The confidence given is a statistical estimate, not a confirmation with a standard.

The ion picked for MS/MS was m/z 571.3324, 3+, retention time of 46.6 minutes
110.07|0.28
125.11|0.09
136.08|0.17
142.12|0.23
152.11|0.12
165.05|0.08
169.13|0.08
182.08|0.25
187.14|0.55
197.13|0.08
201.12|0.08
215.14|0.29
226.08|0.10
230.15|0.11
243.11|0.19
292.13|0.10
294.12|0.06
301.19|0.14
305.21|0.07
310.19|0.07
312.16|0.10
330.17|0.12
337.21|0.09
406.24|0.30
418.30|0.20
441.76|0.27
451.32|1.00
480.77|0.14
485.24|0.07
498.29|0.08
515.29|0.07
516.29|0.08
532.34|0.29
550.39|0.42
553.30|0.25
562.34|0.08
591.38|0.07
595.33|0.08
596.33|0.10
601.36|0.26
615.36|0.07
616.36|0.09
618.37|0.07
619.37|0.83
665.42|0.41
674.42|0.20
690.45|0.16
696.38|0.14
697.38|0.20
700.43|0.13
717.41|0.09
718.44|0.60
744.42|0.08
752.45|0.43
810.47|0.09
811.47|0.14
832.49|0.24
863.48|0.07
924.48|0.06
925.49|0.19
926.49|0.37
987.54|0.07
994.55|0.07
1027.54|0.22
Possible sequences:
* [+304.2071]-INSVNQSDVK[+304.2071] 99%
Modified residues: a TMTpro tag on the N-terminus and a TMTpro tag on K10; Theoretical neutral mass: 1710.9761 Da; Mass error: -0.5 ppm; Matched intensity: 44%; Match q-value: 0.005; Source protein: Nebulin (NEB, P20929)
Peak assignments:
m/z 243.11: int(NQ)
m/z 305.21: cleaved tag
m/z 418.30: b1
m/z 451.32: y1
m/z 532.34: b2
m/z 550.39: y2
m/z 591.38: a3
m/z 601.36: b3-H2O
m/z 619.37: b3
m/z 665.42: y3
m/z 690.45: a4
m/z 700.43: b4-H2O
m/z 718.44: b4
m/z 752.45: y4
m/z 832.49: b5
m/z 863.48: y5-NH3
m/z 994.55: y6

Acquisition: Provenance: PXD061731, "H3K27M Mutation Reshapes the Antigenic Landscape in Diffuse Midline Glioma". Source organism: Homo sapiens. The digesting enzyme was trypsin. Run on Orbitrap Exploris 480, fragmented with HCD.